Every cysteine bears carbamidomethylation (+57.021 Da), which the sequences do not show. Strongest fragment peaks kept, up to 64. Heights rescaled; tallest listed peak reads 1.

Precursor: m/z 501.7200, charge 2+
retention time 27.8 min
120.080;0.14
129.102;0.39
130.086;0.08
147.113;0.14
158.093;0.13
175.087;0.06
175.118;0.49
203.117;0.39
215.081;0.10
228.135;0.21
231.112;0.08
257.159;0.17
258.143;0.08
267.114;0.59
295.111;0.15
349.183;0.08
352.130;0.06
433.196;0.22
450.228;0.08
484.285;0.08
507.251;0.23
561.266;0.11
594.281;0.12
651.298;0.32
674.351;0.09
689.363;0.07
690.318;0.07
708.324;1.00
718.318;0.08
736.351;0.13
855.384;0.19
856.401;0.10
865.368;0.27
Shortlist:
#1 M[+15.9949]FGGSGTSSR, 90%
Modifications: oxidation on M1
Calculated monoisotopic mass: 1001.4236 Da
Matched intensity: 61%
Backbone bonds with an ion: 8 of 9
Neutral mass: 1001.425 Da
Fragment assignments:
mz,ion
120.080,imm F
158.093,y(1)-17
175.118,y(1)
231.112,b(2)-64
267.114,a(2)
295.111,b(2)
349.183,y(3)
352.130,b(3)
433.196,y(4)-17
450.228,y(4)
507.251,y(5)
594.281,y(6)
651.298,y(7)
690.318,y(8)-18
708.324,y(8)
855.384,y(9)

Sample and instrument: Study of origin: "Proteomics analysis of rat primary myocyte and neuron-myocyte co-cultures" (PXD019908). Material from Rattus norvegicus was analysed. The protease used was trypsin. Acquisition was done on Q Exactive.